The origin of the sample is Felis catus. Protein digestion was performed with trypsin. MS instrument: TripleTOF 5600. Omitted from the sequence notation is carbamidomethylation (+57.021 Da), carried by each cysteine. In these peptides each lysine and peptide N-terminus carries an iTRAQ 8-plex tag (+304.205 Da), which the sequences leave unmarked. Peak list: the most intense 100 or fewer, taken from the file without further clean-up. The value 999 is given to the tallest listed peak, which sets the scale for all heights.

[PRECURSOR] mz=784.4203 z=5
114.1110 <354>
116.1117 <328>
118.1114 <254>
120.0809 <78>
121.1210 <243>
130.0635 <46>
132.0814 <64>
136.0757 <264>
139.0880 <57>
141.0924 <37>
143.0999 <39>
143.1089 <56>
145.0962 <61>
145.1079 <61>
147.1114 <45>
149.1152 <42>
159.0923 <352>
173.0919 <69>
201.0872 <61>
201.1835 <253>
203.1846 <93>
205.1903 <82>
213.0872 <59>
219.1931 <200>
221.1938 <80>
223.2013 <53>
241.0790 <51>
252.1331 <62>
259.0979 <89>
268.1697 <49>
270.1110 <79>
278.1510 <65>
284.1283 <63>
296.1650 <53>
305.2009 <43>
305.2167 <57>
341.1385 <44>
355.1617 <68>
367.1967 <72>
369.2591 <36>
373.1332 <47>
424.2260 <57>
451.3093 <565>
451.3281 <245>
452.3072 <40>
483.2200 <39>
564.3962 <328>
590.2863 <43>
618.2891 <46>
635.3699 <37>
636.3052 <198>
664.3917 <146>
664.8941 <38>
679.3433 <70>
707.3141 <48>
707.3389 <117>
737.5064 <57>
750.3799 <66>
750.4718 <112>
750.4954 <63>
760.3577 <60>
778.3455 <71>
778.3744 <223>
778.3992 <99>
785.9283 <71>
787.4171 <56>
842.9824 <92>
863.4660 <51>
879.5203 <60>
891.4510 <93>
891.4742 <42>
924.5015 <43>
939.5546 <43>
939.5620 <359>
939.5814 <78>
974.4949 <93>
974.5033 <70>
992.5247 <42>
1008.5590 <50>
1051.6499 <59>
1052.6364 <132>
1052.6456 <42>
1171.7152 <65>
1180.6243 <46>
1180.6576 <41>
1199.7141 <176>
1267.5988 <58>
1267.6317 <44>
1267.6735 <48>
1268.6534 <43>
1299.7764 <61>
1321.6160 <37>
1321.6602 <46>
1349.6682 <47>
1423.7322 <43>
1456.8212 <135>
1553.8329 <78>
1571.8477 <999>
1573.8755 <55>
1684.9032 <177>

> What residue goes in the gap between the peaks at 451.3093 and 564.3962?
The difference is 113.0869, which corresponds to leucine or isoleucine (L/I), residue mass 113.0841.

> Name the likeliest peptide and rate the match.
KSDLFQEDLYPPTAGPDAALTAEEWLK (99%)

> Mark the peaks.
{"114.1110": "reporter ion", "116.1117": "reporter ion", "118.1114": "reporter ion", "121.1210": "reporter ion", "136.0757": "Y immonium", "145.0962": "internal TA-CO", "159.0923": "W immonium", "173.0919": "internal TA", "201.0872": "internal AE", "213.0872": "internal PD", "355.1617": "internal PDAA", "367.1967": "internal PPTA", "369.2591": "b1^2", "373.1332": "internal QED", "451.3093": "y1", "564.3962": "y2", "664.3917": "b6^2", "664.8941": "b6^2+i", "737.5064": "b1", "750.4718": "y3", "842.9824": "b9^2", "879.5203": "y4", "924.5015": "b10^2", "939.5814": "b3", "1008.5590": "y5", "1052.6364": "b4", "1180.6576": "y7", "1199.7141": "b5", "1268.6534": "b18-H2O^2", "1456.8212": "b7", "1553.8329": "b8-H2O", "1571.8477": "b8", "1684.9032": "b9"}

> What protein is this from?
Coronin (CORO1A, A0ABI7ZW73), residues 355 to 381.

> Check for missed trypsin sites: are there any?
Missed after K1; count 1.

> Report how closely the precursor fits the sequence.
The error is -5.5 ppm relative to the theoretical m/z of 784.4246.

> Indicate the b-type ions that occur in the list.
b1, b3, b4, b5, b6, b7, b8, b9 and b10.